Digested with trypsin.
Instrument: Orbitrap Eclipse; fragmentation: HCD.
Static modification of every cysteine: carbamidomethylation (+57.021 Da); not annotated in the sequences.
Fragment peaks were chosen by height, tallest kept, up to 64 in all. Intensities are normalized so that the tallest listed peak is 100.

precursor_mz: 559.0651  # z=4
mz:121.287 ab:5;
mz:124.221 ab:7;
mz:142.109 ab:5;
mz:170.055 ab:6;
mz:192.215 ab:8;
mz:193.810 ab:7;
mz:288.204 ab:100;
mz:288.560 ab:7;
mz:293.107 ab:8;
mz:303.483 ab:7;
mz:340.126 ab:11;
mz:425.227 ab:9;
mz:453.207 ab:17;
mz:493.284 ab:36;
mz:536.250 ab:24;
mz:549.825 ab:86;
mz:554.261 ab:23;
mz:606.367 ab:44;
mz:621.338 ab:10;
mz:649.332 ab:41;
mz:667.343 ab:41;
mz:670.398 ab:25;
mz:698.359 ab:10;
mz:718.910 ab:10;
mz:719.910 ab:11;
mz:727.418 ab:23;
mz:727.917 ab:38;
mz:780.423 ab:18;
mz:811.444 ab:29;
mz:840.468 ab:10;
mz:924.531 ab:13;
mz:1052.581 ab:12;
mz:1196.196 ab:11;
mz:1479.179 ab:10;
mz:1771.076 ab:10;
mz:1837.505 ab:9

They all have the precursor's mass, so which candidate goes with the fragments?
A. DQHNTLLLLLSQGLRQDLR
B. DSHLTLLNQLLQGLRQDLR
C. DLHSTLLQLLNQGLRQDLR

Answer: B
The counts of b and y ions that match are 2 for A, 11 for B and 7 for C.

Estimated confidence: 0.99
Assignments: 288.20 = y2; 493.28 = y8 2+; 549.83 = y9 2+; 606.37 = y10 2+; 670.40 = y11 2+; 727.42 = y12 2+; 340.13 = b3; 453.21 = b4; 554.26 = b5; 667.34 = b6; 780.42 = b7; 840.47 = y7-NH3; 718.91 = y12-NH3 2+; 536.25 = b5-H2O; 649.33 = b6-H2O; 727.92 = y12 2+ isotope